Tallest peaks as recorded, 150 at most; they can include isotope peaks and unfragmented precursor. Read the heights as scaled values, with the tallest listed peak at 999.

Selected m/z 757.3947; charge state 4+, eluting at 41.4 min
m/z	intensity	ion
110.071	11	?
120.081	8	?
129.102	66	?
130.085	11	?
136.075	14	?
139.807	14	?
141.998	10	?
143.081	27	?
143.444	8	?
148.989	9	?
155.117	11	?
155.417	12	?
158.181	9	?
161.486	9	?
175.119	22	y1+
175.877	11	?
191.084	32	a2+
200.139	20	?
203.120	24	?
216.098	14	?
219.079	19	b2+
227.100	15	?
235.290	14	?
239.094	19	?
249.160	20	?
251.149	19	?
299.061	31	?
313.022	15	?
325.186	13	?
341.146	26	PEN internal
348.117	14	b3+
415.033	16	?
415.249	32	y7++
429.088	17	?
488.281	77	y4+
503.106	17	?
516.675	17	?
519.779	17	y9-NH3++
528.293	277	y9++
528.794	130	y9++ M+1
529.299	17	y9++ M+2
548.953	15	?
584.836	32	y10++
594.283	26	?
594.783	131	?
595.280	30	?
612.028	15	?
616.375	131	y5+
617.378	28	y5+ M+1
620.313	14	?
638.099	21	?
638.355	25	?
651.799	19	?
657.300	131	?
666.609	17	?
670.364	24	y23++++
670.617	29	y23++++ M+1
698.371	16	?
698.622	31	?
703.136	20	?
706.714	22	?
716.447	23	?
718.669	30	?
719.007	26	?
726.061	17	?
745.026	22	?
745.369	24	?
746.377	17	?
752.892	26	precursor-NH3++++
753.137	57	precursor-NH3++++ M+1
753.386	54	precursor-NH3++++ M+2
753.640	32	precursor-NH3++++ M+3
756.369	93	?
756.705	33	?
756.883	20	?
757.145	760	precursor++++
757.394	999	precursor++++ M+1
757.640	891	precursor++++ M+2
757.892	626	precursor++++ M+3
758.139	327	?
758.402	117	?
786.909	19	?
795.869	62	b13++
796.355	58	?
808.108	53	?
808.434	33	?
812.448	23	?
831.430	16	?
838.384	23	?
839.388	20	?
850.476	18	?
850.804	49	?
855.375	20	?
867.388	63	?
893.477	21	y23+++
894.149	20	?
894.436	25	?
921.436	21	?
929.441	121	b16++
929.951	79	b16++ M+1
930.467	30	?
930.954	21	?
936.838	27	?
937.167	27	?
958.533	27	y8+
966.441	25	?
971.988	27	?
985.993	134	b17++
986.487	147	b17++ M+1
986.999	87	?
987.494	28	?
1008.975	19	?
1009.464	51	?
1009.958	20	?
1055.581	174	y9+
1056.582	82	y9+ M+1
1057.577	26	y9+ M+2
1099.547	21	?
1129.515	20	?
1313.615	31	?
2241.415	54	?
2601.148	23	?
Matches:
1. SMEEKMNSQQQRIPVALPENVKLAER selected as M+1, probable
Modifications: none; Bonds covered: 10 of 25; Protein match: MORC family CW-type zinc finger protein 1 (MORC1, Q86VD1); Position in protein: 644-669; Species: Homo sapiens; Residues whose order the peaks leave open: S1-M2, E4-I13, P14-A16, N20-V21, L23-E25

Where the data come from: Sample source (organism): Homo sapiens. The protein sample was treated with trypsin for digestion. MS/MS fragmentation: HCD.